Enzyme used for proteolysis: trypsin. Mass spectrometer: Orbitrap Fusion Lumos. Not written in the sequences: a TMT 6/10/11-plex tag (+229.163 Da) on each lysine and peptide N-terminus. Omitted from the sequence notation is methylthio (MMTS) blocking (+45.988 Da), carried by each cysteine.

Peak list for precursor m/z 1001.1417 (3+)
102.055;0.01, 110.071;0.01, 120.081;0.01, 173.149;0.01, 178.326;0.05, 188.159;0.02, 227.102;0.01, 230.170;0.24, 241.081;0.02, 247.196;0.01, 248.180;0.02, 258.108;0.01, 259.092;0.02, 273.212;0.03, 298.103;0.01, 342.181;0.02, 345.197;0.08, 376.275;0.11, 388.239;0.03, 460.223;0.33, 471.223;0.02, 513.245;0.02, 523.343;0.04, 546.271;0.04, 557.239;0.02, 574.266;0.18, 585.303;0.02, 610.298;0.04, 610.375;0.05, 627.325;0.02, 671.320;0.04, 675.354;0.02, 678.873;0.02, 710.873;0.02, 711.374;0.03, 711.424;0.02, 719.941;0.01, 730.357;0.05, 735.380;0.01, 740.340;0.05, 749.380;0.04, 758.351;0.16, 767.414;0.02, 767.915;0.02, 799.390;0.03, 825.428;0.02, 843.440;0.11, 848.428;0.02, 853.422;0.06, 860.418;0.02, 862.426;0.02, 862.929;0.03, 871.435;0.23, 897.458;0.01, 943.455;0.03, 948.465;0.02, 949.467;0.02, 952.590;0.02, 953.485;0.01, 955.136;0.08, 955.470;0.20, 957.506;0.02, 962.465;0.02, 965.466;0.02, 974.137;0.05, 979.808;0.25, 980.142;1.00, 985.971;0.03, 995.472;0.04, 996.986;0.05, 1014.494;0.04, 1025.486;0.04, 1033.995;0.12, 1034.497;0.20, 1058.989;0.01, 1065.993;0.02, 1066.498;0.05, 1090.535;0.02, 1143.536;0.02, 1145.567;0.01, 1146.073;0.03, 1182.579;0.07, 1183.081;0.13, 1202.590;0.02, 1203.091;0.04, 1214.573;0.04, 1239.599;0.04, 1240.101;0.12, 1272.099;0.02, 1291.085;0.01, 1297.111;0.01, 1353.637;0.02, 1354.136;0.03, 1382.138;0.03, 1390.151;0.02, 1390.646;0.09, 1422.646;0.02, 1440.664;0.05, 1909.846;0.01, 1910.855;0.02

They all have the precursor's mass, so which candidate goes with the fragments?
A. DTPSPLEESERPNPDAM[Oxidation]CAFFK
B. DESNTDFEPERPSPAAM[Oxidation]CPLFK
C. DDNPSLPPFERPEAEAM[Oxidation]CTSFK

Answer C: DDNPSLPPFERPEAEAM[Oxidation]CTSFK. The counts of b and y ions that match are 3 for A, 3 for B and 16 for C.

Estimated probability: 0.99
Identified fragments: 102.06 (imm E), 120.08 (imm F), 230.17 (cleaved tag), 342.18 (int PPF), 345.20 (b1), 376.28 (y1), 460.22 (b2), 471.22 (int PPFE), 523.34 (y2), 546.27 (a3), 557.24 (b3-NH3), 574.27 (b3), 610.38 (y3), 627.33 (int PPFER), 671.32 (b4), 711.42 (y4), 730.36 (a5), 740.34 (b5-H2O), 749.38 (b11++), 758.35 (b5), 843.44 (a6), 853.42 (b6-H2O), 860.42 (y5), 862.43 (b13++), 862.93 (b13++ isotope), 871.44 (b6), 943.46 (y6-CH4SO), 962.47 (b15++), 979.81 (p-CH4SO+++), 995.47 (p-NH3+++), 1014.49 (y7-CH4SO), 1034.00 (y16-CH4SO++), 1034.50 (y16-CH4SO++ isotope), 1065.99 (y16++), 1066.50 (y16++ isotope), 1143.54 (y8-CH4SO), 1182.58 (y19-CH4SO++), 1183.08 (y19-CH4SO++ isotope), 1214.57 (y19++), 1440.66 (y11-CH4SO)